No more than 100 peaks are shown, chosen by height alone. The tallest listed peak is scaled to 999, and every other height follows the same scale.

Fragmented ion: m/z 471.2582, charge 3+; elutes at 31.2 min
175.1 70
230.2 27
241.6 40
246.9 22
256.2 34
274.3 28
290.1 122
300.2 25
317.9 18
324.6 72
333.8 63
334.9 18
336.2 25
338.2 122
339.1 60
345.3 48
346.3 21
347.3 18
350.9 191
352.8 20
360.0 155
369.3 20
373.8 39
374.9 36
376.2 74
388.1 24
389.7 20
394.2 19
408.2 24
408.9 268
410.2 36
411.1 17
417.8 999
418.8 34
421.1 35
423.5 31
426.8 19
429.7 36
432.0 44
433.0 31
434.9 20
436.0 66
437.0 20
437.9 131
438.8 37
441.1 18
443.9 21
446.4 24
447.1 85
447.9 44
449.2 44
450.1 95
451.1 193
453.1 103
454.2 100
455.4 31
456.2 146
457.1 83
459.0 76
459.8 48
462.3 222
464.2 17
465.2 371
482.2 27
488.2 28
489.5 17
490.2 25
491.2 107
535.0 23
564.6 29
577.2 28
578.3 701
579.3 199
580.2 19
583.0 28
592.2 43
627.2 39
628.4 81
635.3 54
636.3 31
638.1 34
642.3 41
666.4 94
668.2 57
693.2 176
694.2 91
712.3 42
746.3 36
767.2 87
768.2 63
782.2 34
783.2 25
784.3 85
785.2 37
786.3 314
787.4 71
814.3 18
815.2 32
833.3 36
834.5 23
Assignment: [+304.2071]-ASDPASPHIGR
Reliability: 0.99
Molecular formula: C54[13C]7H99N17[15N]2O19; Mass error: -0.9 ppm; Cleavages seen: 7 of 10; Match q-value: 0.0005; Order not fixed by the main ion series: S2-D3, P4-A5, I9-G10
Annotated peaks: 417.8 -> y8++, 578.3 -> b3, 290.1 -> y5++, 666.4 -> y6, 376.2 -> b1, 175.1 -> y1, 345.3 -> y3, 746.3 -> b5, 833.3 -> b6, 482.2 -> y4

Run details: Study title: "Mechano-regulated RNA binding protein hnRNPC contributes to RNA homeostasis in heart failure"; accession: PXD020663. The biological source of the sample is Homo sapiens. Protein cleavage by trypsin. Peptides were fragmented with CID and the spectra were recorded on Orbitrap Fusion Lumos. MS2 resolution: low (0.5 m/z tolerance).